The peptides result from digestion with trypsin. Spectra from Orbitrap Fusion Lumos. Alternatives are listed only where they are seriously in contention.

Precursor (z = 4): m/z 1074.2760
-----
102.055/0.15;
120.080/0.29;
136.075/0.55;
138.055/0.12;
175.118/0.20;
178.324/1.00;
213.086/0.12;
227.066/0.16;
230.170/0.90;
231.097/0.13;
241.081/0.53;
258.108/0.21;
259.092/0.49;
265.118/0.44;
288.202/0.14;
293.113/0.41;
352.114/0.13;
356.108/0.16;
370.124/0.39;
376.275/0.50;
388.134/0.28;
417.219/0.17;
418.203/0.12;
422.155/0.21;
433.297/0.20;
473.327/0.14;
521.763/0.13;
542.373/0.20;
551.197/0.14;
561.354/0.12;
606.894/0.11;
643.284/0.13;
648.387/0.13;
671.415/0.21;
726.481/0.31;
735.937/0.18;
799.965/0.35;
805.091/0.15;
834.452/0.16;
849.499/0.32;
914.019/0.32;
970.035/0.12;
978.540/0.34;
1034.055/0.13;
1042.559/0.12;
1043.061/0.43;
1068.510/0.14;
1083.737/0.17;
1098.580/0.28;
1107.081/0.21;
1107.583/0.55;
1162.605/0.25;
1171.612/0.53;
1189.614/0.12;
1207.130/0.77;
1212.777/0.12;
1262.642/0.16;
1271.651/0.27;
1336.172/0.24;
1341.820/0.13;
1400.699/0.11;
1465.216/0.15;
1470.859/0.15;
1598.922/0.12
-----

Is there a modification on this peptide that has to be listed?
Yes, the peptide bears a TMT 6/10/11-plex tag on the N-terminus, a TMT 6/10/11-plex tag on K25 and a TMT 6/10/11-plex tag on K29.

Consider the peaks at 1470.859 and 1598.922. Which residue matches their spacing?
The gap equals 128.063 and corresponds to glutamine (Q), which has a residue mass of 128.059.

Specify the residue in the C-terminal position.
The residue is lysine (K).

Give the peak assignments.
376.275	y1 +K(+229.16)
473.327	y2 +P
726.481	y4 +PR
1083.737	y5 +K(+229.16)
542.373	y5(2+)
1212.777	y6 +E
606.894	y6(2+)
1341.820	y7 +E
671.415	y7(2+)
1470.859	y8 +E
735.937	y8(2+)
1598.922	y9 +Q
799.965	y9(2+)
849.499	y10(2+) +V
914.019	y11(2+) +E
978.540	y12(2+) +E
1043.061	y13(2+) +E
1107.583	y14(2+) +E
1171.612	y15(2+) +Q
1207.130	y16(2+) +A
805.091	y16(3+)
1271.651	y17(2+) +E
1336.172	y18(2+) +E
1400.699	y19(2+) +E
1465.216	y20(2+) +E
970.035	y12-NH3(2+)
1034.055	y13-H2O(2+)
1098.580	y14-H2O(2+)
1162.605	y15-H2O(2+)
1262.642	y17-H2O(2+)
231.097	int(EE-CO)
241.081	int(EE-H2O)
258.108	int(EQ)
259.092	int(EE)
265.118	int(YE-CO)
293.113	int(YE)
370.124	int(EEE-H2O)
388.134	int(EEE)
422.155	int(YEE)
551.197	int(YEEE)
102.055	Imm-E
136.075	Imm-Y
230.170	tag ion

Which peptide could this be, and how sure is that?
(+229.16)-TEQVEEQYEEEEEAQEEEEVQEEEK(+229.16)PRPK(+229.16), almost certain

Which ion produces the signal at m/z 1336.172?
The peak at m/z 1336.172 is the ion y18(2+), which here means the last 18 residues (EEAQEEEEVQEEEKPRPK), charge 2+.

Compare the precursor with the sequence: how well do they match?
Calculated m/z 1074.2708 implies an error of +4.8 ppm.

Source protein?
Isoform B2e17 of Troponin T, fast skeletal muscle (Tnnt3, Q9QZ47-8), residues 6 to 34.